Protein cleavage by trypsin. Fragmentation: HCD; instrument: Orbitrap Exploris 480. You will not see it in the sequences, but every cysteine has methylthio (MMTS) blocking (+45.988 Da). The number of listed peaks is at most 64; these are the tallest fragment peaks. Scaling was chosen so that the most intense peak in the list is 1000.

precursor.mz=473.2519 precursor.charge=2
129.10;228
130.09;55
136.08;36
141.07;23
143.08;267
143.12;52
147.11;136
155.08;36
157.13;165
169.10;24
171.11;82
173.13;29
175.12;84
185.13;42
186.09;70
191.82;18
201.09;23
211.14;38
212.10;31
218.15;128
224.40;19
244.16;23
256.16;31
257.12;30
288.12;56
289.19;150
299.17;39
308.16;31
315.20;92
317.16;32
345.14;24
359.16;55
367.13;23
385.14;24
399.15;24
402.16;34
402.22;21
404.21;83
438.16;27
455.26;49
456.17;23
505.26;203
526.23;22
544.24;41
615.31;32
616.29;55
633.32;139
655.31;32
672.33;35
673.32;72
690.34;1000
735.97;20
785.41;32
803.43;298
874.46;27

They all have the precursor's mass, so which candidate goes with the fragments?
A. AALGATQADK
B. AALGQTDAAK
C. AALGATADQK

AALGQTDAAK (B). b and y ions matched: 9 for A, 13 for B and 9 for C.

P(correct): 99%
Fragment annotation: 147.11 y1; 218.15 y2; 289.19 y3; 404.21 y4; 505.26 y5; 633.32 y6; 317.16 y6^2+; 690.34 y7; 803.43 y8; 402.22 y8^2+; 874.46 y9; 143.08 b2; 256.16 b3; 129.10 y1-18; 130.09 y1-17; 615.31 y6-18; 616.29 y6-17; 308.16 y6-18^2+; 672.33 y7-18; 673.32 y7-17; 785.41 y8-18; 143.12 internal LG-28; 157.13 internal AL-28; 171.11 internal LG; 185.13 internal AL; 186.09 internal GQ; 288.12 internal TDA; 299.17 internal LGQ; 345.14 internal QTD; 359.16 internal TDAA; 402.16 internal GQTD